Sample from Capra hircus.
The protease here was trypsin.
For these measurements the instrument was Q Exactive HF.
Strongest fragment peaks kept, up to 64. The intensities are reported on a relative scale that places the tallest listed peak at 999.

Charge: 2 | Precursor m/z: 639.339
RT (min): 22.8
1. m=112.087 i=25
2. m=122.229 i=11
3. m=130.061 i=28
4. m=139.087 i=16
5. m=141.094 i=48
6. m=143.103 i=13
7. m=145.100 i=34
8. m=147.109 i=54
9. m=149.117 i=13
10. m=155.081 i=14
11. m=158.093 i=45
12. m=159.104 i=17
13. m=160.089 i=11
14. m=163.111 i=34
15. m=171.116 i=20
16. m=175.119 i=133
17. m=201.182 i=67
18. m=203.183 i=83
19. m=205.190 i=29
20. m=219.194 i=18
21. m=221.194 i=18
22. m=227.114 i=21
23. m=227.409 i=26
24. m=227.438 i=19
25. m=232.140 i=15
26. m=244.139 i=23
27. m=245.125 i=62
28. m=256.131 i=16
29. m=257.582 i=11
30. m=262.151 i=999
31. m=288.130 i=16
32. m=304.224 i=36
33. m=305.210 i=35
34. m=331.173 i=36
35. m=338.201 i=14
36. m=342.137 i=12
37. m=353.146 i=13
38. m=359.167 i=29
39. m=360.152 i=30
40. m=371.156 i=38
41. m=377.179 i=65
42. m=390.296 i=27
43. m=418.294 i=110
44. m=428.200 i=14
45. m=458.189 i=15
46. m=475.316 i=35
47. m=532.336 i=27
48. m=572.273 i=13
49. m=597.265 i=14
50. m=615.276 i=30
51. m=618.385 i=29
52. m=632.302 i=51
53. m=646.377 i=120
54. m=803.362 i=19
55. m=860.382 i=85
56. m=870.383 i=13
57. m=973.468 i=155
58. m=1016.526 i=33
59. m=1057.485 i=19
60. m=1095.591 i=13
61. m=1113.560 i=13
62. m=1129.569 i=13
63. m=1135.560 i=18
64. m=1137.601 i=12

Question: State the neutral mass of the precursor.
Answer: With 1.00728 as the proton mass, (m/z − 1.00728) × 2 = 1276.663 Da.

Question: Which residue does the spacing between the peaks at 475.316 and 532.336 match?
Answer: The interval measures 57.020 and matches glycine (G), residue mass 57.021.

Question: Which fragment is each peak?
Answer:
y2 262.151
y1 175.119
b4 646.377
b1 418.294
y9 860.382
y3 377.179
y2-NH3 245.125
y6 632.302
y1-NH3 158.093
int. PGTN(deam) 371.156
cleaved tag 305.210
b2 475.316
b8 1016.526
y6-NH3 615.276
y3-NH3 360.152
a4 618.385
y3-H2O 359.167
a1 390.296
b3 532.336
imm R-NH3 112.087
y2-H2O 244.139
y8 803.362
int. PGTN(deam)S 458.189
int. PG 155.081

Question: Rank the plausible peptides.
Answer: (itraq8)-LGGNPGTN(deam)SR
Match confidence: 99%